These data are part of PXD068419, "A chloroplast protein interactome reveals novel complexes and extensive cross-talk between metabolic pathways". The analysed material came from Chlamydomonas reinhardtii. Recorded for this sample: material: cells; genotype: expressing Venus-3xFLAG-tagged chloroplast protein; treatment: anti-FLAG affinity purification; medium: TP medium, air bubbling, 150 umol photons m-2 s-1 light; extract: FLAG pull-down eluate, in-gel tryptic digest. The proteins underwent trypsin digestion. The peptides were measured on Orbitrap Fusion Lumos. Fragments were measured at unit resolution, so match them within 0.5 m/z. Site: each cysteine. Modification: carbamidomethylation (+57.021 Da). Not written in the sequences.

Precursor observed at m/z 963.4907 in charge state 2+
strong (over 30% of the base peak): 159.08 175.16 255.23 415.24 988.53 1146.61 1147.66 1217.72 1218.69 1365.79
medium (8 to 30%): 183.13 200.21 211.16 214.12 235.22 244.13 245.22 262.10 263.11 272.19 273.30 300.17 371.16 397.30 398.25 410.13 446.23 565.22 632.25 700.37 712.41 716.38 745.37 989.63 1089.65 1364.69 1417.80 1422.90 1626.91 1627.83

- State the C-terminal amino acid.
  It is arginine (R).

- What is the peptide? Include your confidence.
  WLDFFAGTGSVGLEALSR
Conf.: 0.99

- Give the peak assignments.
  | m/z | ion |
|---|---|
| 175.16 | y1 |
| 244.13 | y2-H2O |
| 245.22 | y2-NH3 |
| 262.10 | y2 |
| 272.19 | a2 |
| 300.17 | b2 |
| 397.30 | b3-H2O |
| 415.24 | b3 |
| 446.23 | y4 |
| 745.37 | y7 |
| 988.53 | y10 |
| 989.63 | y10 isotope |
| 1089.65 | y11 |
| 1146.61 | y12 |
| 1147.66 | y12 isotope |
| 1217.72 | y13 |
| 1218.69 | y13 isotope |
| 1364.69 | y14 |
| 1365.79 | y14 isotope |
| 1626.91 | y16 |
| 1627.83 | y16 isotope |

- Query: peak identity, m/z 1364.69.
  At m/z 1364.69: y14, corresponding to the last 14 residues (FAGTGSVGLEALSR), charge 1+.

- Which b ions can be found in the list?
  b2 and b3.

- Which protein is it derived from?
  Uncharacterized protein (CHLRE_13g566300v5, A0A2K3CZA9), residues 603 to 620.